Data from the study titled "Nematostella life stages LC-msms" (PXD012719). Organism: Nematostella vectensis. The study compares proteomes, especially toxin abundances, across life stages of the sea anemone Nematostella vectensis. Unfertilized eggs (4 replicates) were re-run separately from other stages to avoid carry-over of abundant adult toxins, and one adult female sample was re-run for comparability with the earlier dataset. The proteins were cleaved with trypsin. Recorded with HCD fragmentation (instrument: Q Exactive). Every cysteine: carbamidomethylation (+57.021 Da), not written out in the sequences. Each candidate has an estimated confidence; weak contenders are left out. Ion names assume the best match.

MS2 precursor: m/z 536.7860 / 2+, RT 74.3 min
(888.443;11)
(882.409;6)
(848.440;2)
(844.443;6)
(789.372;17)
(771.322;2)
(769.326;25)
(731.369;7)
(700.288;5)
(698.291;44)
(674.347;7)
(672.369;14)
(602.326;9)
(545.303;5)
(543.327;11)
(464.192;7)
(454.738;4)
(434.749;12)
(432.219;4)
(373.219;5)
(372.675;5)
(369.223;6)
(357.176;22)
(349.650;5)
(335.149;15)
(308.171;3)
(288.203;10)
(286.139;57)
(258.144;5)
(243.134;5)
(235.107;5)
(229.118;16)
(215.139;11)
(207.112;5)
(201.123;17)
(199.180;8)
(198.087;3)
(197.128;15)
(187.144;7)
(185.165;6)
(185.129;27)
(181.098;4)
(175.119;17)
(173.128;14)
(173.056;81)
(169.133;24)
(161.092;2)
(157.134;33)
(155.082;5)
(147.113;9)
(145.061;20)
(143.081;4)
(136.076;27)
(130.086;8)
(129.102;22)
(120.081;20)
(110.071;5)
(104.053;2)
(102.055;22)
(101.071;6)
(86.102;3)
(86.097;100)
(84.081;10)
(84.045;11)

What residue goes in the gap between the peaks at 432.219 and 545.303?
Difference 113.084, in line with leucine or isoleucine (L/I) (residue mass 113.084).

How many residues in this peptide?
A total of 9 residues.

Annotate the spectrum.
y1 at 175.119; y3 at 432.219; y4 at 545.303; y5 at 674.347; y6 at 789.372; y7 at 888.443; b2 at 185.129; a2 at 157.134; Imm-E-H2O at 84.045; Imm-L/I at 86.097; Imm-Q at 101.071; Imm-E at 102.055

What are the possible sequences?
ALVDELEQR (high)

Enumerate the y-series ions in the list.
y1, y3, y4, y5, y6 and y7.

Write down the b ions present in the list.
b2.

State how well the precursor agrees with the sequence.
theoretical_mz=536.7853; error=+1.3 ppm.